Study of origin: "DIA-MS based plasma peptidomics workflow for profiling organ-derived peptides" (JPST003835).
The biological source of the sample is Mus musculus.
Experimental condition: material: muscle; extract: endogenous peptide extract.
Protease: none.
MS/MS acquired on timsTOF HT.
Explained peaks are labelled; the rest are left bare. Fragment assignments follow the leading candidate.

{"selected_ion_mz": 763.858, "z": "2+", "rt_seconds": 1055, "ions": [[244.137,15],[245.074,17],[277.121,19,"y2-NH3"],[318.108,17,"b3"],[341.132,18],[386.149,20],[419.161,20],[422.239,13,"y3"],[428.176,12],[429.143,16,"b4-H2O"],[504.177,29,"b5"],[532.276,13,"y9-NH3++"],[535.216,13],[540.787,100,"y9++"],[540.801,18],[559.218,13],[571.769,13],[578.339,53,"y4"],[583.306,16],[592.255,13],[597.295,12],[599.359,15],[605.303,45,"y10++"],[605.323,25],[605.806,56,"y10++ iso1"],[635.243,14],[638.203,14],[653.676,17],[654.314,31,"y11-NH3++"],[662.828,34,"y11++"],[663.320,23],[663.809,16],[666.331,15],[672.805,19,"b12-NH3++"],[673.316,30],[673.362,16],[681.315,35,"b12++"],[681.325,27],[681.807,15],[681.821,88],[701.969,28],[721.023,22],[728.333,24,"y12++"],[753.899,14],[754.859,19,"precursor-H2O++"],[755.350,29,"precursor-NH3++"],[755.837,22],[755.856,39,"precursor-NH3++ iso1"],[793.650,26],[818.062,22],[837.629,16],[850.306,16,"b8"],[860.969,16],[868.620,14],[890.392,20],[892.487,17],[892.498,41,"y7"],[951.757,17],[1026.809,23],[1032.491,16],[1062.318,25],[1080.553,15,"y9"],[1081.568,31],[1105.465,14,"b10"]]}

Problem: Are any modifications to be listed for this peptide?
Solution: No, none to report.

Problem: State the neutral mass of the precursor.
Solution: Result 1525.701 Da; calc: (m/z − 1.00728) × 2.

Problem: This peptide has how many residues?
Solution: The peptide is 13 residues long.

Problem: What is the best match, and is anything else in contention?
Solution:
- AMDEGMSQVRKQF (prob. 0.99)

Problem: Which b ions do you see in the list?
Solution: b3, b5, b8, b10 and b12.

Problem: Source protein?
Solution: Svs2 protein (Semg1, Q3B802), residues 286 to 298; it is shared, with other genes numbering 1.

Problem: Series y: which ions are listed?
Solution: y3, y4, y7, y9, y10, y11 and y12.

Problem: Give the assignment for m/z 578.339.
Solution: Identity of m/z 578.339: y4 - the last 4 residues (RKQF), charge 1+.